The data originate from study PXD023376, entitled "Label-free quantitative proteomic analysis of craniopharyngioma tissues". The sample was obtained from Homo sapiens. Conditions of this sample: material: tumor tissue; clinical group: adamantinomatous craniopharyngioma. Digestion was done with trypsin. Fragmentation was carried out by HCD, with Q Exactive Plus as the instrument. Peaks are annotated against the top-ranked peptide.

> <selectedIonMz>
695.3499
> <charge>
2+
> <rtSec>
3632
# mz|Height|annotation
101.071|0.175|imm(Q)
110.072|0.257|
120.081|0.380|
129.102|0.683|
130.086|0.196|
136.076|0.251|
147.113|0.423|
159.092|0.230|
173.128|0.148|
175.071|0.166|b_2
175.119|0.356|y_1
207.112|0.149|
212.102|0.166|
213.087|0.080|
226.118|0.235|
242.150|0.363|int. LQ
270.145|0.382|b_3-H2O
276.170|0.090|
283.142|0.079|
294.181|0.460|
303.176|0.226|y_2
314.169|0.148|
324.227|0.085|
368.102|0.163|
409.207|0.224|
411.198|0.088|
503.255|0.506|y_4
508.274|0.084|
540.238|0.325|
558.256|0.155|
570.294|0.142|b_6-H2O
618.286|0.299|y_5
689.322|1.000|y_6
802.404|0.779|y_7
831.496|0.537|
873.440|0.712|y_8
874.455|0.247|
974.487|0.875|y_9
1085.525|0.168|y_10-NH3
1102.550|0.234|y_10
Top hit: SSLQTAIADAEQR
Assignment confidence: 99%
Competing matches: n/a
Modified residues: none; Elemental formula: C56H96N18O23; Calculated monoisotopic mass: 1388.6896 Da; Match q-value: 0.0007; Protein match: Keratin, type II cytoskeletal 75 (KRT75, O95678); Precursor neutral mass: 1388.685 Da; Specificity: one end was not made by the enzyme